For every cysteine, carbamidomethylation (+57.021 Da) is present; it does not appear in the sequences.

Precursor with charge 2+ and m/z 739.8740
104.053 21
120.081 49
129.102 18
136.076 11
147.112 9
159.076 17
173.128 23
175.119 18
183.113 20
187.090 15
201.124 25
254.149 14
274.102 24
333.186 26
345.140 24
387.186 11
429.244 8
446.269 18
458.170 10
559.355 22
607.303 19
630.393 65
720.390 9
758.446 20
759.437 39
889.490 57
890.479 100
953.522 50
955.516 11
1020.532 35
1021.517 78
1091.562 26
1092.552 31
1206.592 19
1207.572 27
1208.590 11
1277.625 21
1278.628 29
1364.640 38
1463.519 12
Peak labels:
175.119: y1 +R
333.186: y3 +GT
446.269: y4 +L
559.355: y5 +L
630.393: y6 +A
759.437: y7 +Q[+0.9840]
890.479: y8 +M
1021.517: y9 +M
1092.552: y10 +A
1207.572: y11 +D
1278.628: y12 +A
201.124: b2 +IS
387.186: b4 +AD
429.244: y4-NH3
183.113: b2-H2O
254.149: b3-H2O
173.128: a2
159.076: internal-SA
274.102: internal-SAD
345.140: internal-SADA
104.053: imm. M
Candidate peptides:
1. ISADAMMQ[+0.9840]ALLGTR - 85%
2. ISADAMMQALLGTR at M+1 - 10%
Either deamidation, or the instrument picked a heavier isotope.
Modified residues: deamidation on Q8
Formula: C61H107N17O21S2
Monoisotopic mass: 1477.7269 Da
Mass error: +4.4 ppm
Share of listed intensity explained: 59%
Bonds covered: 11 of 13
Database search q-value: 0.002
Residues the ladder does not order: I1-S2, G12-T13

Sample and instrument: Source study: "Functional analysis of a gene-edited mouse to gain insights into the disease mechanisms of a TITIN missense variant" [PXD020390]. The specimen is from Mus musculus. Recorded for this sample: material: heart. Peptides were generated by digestion with trypsin. Acquisition was done on Q Exactive.